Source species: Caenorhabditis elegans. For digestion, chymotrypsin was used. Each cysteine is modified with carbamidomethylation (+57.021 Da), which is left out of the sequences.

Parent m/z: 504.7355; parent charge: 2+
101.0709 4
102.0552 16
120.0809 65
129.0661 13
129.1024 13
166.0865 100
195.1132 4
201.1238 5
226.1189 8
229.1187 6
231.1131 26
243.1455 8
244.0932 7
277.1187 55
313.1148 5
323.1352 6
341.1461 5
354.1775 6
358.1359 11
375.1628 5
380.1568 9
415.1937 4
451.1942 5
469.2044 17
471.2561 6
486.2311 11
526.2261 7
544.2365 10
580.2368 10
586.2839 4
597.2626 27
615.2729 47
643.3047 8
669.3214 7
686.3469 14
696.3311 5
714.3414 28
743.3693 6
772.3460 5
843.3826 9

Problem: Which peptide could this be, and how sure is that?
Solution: {"AGDNKEVEF": "confident"}

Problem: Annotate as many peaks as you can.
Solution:
m/z 166.0865: y(1)
m/z 129.0661: b(2)
m/z 244.0932: b(3)
m/z 358.1359: b(4)
m/z 486.2311: b(5)
m/z 615.2729: b(6)
m/z 714.3414: b(7)
m/z 843.3826: b(8)
m/z 277.1187: y(2)-H2O
m/z 469.2044: b(5)-NH3
m/z 597.2626: b(6)-H2O
m/z 696.3311: b(7)-H2O
m/z 101.0709: a(2)
m/z 686.3469: a(7)
m/z 201.1238: internal EV-CO
m/z 229.1187: internal EV
m/z 243.1455: internal NK
m/z 415.1937: internal GDNK
m/z 471.2561: internal NKEV
m/z 102.0552: E immonium
m/z 120.0809: F immonium